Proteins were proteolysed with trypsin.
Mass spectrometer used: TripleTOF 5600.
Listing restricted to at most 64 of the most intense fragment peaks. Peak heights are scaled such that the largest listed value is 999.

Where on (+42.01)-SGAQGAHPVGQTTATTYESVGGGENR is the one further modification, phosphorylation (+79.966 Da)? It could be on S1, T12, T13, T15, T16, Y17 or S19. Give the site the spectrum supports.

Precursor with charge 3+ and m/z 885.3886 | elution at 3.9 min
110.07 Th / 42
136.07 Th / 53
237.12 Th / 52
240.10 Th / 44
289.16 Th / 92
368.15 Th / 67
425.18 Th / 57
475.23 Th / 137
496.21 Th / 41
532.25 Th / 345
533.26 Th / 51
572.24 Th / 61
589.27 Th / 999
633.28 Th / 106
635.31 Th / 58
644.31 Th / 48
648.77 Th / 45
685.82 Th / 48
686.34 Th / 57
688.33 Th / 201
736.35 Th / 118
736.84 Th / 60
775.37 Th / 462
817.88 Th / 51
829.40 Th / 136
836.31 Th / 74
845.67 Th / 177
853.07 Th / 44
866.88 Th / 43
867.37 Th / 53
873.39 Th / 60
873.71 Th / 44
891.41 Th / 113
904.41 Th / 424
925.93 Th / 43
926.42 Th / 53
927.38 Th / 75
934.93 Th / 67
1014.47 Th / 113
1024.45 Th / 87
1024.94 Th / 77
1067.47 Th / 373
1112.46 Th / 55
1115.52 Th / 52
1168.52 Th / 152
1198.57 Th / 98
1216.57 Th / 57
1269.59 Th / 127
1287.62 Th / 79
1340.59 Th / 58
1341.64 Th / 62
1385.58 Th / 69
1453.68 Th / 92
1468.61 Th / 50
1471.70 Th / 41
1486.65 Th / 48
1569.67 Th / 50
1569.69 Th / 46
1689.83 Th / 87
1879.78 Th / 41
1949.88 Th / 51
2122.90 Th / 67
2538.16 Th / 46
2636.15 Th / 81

The fragment evidence, b9 at 927.38 and b11 at 1112.46, agrees with S1 but not with T12. The site that agrees with b9 at 927.38 and b11 at 1112.46 is S1 and not T13. With the modification on S1 there is a fit to b9 at 927.38, y12 at 1269.59 and b14 at 1385.58; with it on T15 there is not. The modified residue is S1: (+42.01)-S(+79.97)GAQGAHPVGQTTATTYESVGGGENR.

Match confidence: high
Interpreted peaks: 589.27 y6; 775.37 y8; 904.41 y9; 1067.47 y10; 532.25 y5; 688.33 y7; 1168.52 y11; 475.23 y4; 829.40 b9-H3PO4; 1269.59 y12; 891.41 b18-H3PO4²⁺; 1014.47 b11-H3PO4; 633.28 b7-H3PO4; 289.16 y2; 1024.45 b20-H2O²⁺; 1287.62 b14-H3PO4; 1024.94 b20-NH3²⁺; 927.38 b9; 1385.58 b14; 934.93 b19-H3PO4²⁺; 2122.90 b21; 368.15 b4-H3PO4; 572.24 y6-NH3; 1340.59 y13; 1216.57 b13-H3PO4; 425.18 b5-H3PO4; 1112.46 b11; 136.07 imm. Y; 867.37 b17-NH3²⁺; 1115.52 b12-H3PO4; 1468.61 b15-H2O; 1569.67 b16-H2O; 644.31 b14-H3PO4²⁺; 1486.65 b15; 648.77 b13-H2O²⁺; 240.10 b3-H3PO4; 866.88 b17-H2O²⁺; 110.07 imm. H; 1879.78 b18; 496.21 b6-H3PO4